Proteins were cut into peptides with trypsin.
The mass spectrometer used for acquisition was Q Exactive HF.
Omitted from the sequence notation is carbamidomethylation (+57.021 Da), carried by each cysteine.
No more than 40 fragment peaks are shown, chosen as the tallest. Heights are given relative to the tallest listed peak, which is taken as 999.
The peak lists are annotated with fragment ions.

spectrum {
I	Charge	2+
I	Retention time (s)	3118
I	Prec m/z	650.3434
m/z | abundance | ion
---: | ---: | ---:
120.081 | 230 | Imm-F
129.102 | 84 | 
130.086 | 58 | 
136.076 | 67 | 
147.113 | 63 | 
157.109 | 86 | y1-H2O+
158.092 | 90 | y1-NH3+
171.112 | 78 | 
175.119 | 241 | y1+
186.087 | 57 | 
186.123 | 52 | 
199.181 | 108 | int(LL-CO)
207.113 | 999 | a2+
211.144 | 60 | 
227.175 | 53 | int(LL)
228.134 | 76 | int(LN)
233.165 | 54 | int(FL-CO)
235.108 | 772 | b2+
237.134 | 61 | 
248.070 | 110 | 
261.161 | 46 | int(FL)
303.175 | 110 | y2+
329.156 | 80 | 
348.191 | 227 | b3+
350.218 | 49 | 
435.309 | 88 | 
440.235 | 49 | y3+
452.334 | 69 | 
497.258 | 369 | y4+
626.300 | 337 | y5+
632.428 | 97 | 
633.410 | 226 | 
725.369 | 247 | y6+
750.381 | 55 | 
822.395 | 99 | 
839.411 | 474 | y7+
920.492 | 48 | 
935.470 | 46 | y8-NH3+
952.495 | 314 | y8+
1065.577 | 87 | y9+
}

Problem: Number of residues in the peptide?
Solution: 11 residues in total.

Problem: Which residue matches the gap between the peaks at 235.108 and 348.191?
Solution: The observed gap, 113.083, agrees with the residue mass of leucine or isoleucine (L/I), 113.084.

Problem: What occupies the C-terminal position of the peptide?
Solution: Arginine (R).

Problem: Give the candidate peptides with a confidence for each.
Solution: SFLLNVEGHQR
P(correct): 0.99